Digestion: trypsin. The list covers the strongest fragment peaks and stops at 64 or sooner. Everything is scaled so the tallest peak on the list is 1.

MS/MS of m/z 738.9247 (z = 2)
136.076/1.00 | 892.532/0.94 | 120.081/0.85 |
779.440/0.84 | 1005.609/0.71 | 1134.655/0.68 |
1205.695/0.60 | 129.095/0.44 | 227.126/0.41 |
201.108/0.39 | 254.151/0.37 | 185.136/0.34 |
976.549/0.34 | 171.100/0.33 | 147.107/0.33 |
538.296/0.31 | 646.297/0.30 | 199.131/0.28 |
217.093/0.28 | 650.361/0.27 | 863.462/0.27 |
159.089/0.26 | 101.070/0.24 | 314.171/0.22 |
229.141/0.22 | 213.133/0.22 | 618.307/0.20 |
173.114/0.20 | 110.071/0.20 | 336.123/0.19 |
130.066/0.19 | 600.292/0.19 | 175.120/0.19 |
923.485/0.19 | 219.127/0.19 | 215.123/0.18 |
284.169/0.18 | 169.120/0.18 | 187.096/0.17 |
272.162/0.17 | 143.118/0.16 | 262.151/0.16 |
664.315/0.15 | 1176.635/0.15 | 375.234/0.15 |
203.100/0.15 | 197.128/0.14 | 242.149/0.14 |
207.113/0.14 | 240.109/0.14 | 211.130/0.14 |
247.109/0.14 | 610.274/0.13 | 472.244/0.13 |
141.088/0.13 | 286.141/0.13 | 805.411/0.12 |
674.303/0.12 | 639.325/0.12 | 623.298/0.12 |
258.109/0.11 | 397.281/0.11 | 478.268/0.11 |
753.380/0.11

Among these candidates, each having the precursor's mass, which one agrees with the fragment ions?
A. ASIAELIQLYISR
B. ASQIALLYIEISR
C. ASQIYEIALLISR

It is A, ASIAELIQLYISR. b and y ions matched in the spectrum: 11 for A, 3 for B and 4 for C.

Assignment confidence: confident, 99%
Annotation:
101.070: immonium Q
136.076: immonium Y
175.120: y1
254.151: b3-H2O
262.151: y2
272.162: b3
314.171: internal IAE
375.234: y3
472.244: b5
538.296: y4
779.440: y6
892.532: y7
1005.609: y8
1134.655: y9
1205.695: y10